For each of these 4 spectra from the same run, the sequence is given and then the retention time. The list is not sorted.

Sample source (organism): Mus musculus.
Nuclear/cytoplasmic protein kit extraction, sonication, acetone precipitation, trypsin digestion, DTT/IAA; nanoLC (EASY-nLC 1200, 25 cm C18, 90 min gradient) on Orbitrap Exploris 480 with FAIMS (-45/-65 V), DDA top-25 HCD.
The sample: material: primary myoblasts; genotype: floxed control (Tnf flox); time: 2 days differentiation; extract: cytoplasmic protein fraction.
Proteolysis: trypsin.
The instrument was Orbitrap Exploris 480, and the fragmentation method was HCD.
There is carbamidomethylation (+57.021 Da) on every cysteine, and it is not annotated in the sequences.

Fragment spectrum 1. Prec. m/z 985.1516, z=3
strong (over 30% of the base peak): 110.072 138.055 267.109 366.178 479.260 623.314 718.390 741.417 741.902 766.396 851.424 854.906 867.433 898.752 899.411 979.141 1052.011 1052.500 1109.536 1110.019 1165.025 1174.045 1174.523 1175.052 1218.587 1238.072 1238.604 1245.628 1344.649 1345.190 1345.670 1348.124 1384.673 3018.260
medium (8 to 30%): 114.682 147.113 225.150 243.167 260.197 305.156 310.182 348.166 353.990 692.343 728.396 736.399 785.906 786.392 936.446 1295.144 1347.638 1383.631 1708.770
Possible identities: {"HEVLKEN(+0.98)GVTHPIDYHTTDYVDEIK": "near certain"}
Annotation: y1 (147.113), y2 (260.197), y6 (766.396), y11 (1383.631), y14²⁺ (854.906), y18²⁺ (1052.011), y19²⁺ (1109.536), y20²⁺ (1174.045), y21²⁺ (1238.072), b2 (267.109), b3 (366.178), b4 (479.260), b6 (736.399), b7 (851.424), b11 (1245.628), b11²⁺ (623.314), b13²⁺ (728.396), b14²⁺ (785.906), b15²⁺ (867.433), b23²⁺ (1347.638), y2-NH3 (243.167), y20-H2O²⁺ (1165.025), b3-H2O (348.166), b6-H2O (718.390), parent-H2O³⁺ (979.141), immonium H (110.072)
Elution time: 43.0 minutes

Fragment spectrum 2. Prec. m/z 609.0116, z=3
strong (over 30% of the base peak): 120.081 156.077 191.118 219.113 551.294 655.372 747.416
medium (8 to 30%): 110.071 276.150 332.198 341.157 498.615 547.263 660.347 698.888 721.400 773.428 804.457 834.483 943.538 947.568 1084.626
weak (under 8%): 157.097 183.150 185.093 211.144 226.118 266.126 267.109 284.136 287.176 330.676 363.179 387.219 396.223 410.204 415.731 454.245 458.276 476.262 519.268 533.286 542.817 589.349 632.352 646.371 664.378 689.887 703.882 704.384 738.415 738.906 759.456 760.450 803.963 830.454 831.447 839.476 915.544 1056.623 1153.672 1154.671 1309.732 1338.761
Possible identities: {"FALPSPQHILGLPIGQH": "near certain"}
Annotation: y1 (156.077), y2 (284.136), y3 (341.157), y4 (454.245), y5 (551.294), y5²⁺ (276.150), y6 (664.378), y7 (721.400), y8 (834.483), y9 (947.568), y10 (1084.626), y10²⁺ (542.817), y12 (1309.732), y12²⁺ (655.372), y13²⁺ (698.888), y14²⁺ (747.416), y14³⁺ (498.615), y15²⁺ (803.963), y16²⁺ (839.476), b2 (219.113), b3 (332.198), y2-H2O (266.126), y2-NH3 (267.109), y13-H2O²⁺ (689.887), y14-H2O²⁺ (738.415), y14-NH3²⁺ (738.906), a2 (191.118), int PS-CO (157.097), int LP-CO (183.150), int PS (185.093), int LP (211.144), int PQ (226.118), int PQH (363.179), int PIGQ (396.223), int PSPQ (410.204), int PQHI (476.262), int PSPQH (547.263), int PQHIL (589.349), int PQHILG (646.371), int PSPQHI (660.347), immonium H (110.071), immonium F (120.081), y15²⁺ 13C (804.457)
Elution time: 82.8 minutes

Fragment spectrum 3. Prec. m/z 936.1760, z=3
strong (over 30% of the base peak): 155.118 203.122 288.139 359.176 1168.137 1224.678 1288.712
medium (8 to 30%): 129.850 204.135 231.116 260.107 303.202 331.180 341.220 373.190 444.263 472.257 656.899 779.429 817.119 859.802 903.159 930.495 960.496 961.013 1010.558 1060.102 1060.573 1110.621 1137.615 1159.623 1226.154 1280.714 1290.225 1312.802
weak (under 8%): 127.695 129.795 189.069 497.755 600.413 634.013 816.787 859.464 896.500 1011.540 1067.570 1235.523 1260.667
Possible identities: {"VMGALN(+0.98)TVVENLHDPDKVSSVLALVGK": "near certain"}
Annotation: y2 (204.135), y3 (303.202), y6 (600.413), y13 (1312.802), y13²⁺ (656.899), y17²⁺ (896.500), y18²⁺ (961.013), y19²⁺ (1010.558), y20²⁺ (1060.102), y21²⁺ (1110.621), y22²⁺ (1168.137), y23²⁺ (1224.678), y25²⁺ (1288.712), y26³⁺ (903.159), b2 (231.116), b3 (288.139), b4 (359.176), b5 (472.257), y22-NH3²⁺ (1159.623), a2 (203.122), a4 (331.180), a5 (444.263), parent-NH3³⁺ (930.495), int MG (189.069), int MGA (260.107), int ALVG (341.220), int MGAL (373.190)
Elution time: 81.4 minutes

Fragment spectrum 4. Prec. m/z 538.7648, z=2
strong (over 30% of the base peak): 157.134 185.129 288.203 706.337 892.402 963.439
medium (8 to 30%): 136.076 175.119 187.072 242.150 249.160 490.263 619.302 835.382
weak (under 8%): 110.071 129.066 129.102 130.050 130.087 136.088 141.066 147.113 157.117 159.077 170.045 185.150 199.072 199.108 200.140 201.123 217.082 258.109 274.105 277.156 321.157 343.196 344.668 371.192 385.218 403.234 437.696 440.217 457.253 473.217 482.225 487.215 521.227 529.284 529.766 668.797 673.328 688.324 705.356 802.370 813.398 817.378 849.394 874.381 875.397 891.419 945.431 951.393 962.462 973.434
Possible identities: {"LAGESESN(+0.98)LR": "near certain"}
Annotation: y1 (175.119), y2 (288.203), y3 (403.234), y4 (490.263), y5 (619.302), y6 (706.337), y7 (835.382), y8 (892.402), y9 (963.439), y9²⁺ (482.225), b2 (185.129), b3 (242.150), b4 (371.192), y3-H2O (385.218), y6-H2O (688.324), y6-H2O²⁺ (344.668), y8-H2O²⁺ (437.696), y9-H2O (945.431), y9-H2O²⁺ (473.217), b5-H2O (440.217), a2 (157.134), a4 (343.196), int AG (129.066), int GE-CO (159.077), int GE (187.072), int ES-H2O (199.072), int ES (217.082), int AGE (258.109), int GES (274.105)
Elution time: 13.8 minutes